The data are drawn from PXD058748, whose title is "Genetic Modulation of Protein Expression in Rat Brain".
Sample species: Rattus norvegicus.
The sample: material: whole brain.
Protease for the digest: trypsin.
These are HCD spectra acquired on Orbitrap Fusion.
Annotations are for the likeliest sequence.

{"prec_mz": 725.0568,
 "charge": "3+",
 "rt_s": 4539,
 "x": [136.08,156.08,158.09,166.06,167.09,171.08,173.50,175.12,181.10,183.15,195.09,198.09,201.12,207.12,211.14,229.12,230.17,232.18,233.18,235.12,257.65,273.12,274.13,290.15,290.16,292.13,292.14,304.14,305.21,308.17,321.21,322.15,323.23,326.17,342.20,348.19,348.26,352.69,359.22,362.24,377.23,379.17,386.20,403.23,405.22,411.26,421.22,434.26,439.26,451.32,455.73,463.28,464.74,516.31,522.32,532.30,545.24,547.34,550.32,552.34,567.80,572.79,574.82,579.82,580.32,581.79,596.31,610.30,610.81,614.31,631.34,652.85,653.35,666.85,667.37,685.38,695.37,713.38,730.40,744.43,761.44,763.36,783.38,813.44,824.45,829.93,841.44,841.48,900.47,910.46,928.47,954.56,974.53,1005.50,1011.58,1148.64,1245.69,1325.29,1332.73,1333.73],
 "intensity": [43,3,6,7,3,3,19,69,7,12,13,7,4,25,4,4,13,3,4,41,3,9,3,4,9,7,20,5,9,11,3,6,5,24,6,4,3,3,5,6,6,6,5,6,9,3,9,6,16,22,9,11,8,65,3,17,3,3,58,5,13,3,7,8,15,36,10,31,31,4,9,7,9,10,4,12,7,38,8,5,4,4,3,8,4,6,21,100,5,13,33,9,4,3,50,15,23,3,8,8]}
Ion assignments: 175.12 y1 | 290.15 y2 | 403.23 y3 | 516.31 y4 | 631.34 y5 | 744.43 y6 | 841.48 y7 | 954.56 y8 | 1011.58 y9 | 1148.64 y10 | 574.82 y10++ | 1245.69 y11 | 1332.73 y12 | 362.24 b1 | 463.28 b2 | 550.32 b3 | 713.38 b4 | 841.44 b5 | 928.47 b6 | 581.79 b8++ | 610.30 b9++ | 666.85 b10++ | 158.09 y1-NH3 | 273.12 y2-NH3 | 386.20 y3-NH3 | 614.31 y5-NH3 | 824.45 y7-NH3 | 532.30 b3-H2O | 695.37 b4-H2O | 910.46 b6-H2O | 572.79 b8-H2O++ | 522.32 a3 | 685.38 a4 | 813.44 a5 | 900.47 a6 | 167.09 internal HG-CO | 183.15 internal IP-CO | 195.09 internal HG | 201.12 internal ID-CO | 207.12 internal PH-CO | 211.14 internal IP | 229.12 internal ID | 235.12 internal PH | 292.13 internal YQ | 292.14 internal PHG | 304.14 internal SPH-H2O | 308.17 internal HGI | 322.15 internal SPH | 326.17 internal PID | 342.20 internal IDL | 379.17 internal SPHG | 405.22 internal PHGI | 439.26 internal IPID | 552.34 internal PIDLL | 667.37 internal PIDLLD | 136.08 Y immonium | 305.21 tag ion | 610.81 b9++ 13C | 1333.73 y12 13C
Call: [TMTpro]-GTSYQSPHGIPIDLLDR 99%
Theoretical neutral mass: 2172.1500 Da
Precursor error: -0.6 ppm
Share of listed intensity explained: 79%
Bonds covered: 16 of 16
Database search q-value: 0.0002
From protein: RuvB-like helicase (Ruvbl2, A0A8I6AAZ0)
Position in protein: 334-350
Order not fixed by the main ion series: none